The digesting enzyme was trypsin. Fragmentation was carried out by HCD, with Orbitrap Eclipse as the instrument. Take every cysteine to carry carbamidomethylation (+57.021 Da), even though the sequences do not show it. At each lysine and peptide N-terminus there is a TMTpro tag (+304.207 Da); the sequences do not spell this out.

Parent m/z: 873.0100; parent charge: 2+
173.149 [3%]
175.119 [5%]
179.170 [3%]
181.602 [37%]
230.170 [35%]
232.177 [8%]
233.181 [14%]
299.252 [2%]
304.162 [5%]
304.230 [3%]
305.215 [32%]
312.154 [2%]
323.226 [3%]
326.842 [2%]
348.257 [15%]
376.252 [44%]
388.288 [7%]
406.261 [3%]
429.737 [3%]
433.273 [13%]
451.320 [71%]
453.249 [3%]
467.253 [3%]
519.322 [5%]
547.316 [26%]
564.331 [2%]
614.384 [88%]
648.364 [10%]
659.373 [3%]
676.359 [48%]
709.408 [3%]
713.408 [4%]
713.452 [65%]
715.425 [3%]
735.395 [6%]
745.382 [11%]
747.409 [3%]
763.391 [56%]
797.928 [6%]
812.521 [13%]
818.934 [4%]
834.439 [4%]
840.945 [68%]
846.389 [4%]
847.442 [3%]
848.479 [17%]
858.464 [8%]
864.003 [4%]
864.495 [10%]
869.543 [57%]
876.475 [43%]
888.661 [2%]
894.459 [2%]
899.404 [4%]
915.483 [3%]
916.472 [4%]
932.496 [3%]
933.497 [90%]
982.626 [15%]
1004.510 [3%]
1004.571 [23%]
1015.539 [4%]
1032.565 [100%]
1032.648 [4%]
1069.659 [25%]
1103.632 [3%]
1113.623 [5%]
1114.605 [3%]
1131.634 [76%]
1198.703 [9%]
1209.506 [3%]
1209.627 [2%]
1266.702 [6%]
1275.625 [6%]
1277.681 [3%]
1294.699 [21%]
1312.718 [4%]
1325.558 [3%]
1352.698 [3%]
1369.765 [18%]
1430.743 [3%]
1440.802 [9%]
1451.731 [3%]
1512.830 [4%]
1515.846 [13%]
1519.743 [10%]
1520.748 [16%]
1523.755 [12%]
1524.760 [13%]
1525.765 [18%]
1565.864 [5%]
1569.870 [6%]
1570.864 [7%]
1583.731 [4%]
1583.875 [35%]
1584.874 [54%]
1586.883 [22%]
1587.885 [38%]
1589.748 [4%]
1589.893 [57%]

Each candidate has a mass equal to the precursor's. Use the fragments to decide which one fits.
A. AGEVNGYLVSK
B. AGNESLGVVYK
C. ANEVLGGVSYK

Chosen: B (AGNESLGVVYK). The matched b and y ions number 6 for A, 19 for B and 6 for C.

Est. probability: 0.99
Peak labels: 1032.565 (b8) | 933.497 (b7) | 614.384 (y2) | 1131.634 (b9) | 451.320 (y1) | 713.452 (y3) | 869.543 (y5) | 763.391 (b5) | 676.359 (b4) | 376.252 (b1) | 876.475 (b6) | 305.215 (whole tag) | 547.316 (b3) | 1069.659 (y7) | 1004.571 (a8) | 1294.699 (b10) | 1369.765 (y10) | 848.479 (a6) | 348.257 (a1) | 982.626 (y6) | 433.273 (b2) | 812.521 (y4) | 745.382 (b5-H2O) | 864.495 (precursor-NH3++) | 648.364 (y9-NH3++) | 1198.703 (y8) | 858.464 (b6-H2O) | 735.395 (a5) | 1266.702 (a10) | 519.322 (a3) | 1113.623 (b9-H2O) | 916.472 (b7-NH3) | 1015.539 (b8-NH3) | 864.003 (precursor-H2O++) | 915.483 (b7-H2O) | 1103.632 (a9) | 1114.605 (b9-NH3) | 1277.681 (b10-NH3)